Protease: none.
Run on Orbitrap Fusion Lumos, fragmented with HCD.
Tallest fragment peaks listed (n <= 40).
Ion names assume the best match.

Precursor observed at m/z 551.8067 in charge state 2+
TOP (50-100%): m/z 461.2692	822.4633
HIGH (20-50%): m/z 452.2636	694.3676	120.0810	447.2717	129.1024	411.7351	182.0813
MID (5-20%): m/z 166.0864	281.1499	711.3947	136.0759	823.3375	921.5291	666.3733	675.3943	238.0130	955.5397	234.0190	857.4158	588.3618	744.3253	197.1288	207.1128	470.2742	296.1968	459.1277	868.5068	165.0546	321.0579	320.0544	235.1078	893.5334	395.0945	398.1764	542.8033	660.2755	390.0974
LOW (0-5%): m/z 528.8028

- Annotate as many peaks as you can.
  y1 +Y: 182.0813
y2 +V: 281.1499
y7: 868.5068
y8 +S: 955.5397
b2 +FS: 235.1078
b6: 694.3676
b7 +K: 822.4633
b7^2+: 411.7351
b8 +V: 921.5291
b8^2+: 461.2692
b8-H2O^2+: 452.2636
a2: 207.1128
a6: 666.3733
a8: 893.5334
p-H2O^2+: 542.8033
F immonium: 120.0810
Y immonium: 136.0759

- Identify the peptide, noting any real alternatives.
  * FSFRGVKVY | 0.99

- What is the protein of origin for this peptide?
  Furin (FURIN, P09958), residues 742 to 750.

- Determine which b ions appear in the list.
  b2, b6, b7 and b8.

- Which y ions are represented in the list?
  y1, y2, y7 and y8.

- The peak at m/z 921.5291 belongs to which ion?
  mz=921.5291; ion=b8; description=the first 8 residues (FSFRGVKV), charge 1+